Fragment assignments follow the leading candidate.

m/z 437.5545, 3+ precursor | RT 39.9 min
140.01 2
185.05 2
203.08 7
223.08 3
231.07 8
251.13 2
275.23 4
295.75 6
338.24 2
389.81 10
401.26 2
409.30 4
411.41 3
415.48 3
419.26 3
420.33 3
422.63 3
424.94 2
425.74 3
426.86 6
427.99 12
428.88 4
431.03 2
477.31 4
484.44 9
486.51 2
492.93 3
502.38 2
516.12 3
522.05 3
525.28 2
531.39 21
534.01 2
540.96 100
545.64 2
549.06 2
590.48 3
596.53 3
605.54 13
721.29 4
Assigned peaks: 275.23 y2 +KK | 477.31 y4 +SD | 590.48 y5 +I | 295.75 y5^2 | 426.86 y7^2 +FD | 484.44 y8^2 +D | 540.96 y9^2 +I | 605.54 y10^2 +E | 231.07 b2 +TE | 721.29 b6 | 203.08 a2
Best match: TEIDFDISDKK
How sure: secure
Close rivals: none close
PTMs: none
Chemical formula: C57H91N13O22
Monoisotopic mass: 1309.6402 Da
Mass error: +1.1 ppm
Bonds covered: 7 of 10
Observed mass: 1309.642 Da

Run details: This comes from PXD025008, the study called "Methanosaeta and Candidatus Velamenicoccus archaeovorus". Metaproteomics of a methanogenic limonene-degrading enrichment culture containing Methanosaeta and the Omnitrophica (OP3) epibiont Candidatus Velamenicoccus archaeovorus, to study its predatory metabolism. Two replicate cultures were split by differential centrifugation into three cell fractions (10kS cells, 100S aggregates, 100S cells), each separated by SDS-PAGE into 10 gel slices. Recorded for this sample: run type: fraction series; organism: Methanosaeta and Candidatus Velamenicoccus archaeovorus (enrichment culture); material: cells; medium: methanogenic medium with limonene as carbon source; fraction: gel slice 10. The peptides come from proteins digested with trypsin. These are CID spectra acquired on LTQ Orbitrap Velos. Fragment tolerance: 0.5 m/z.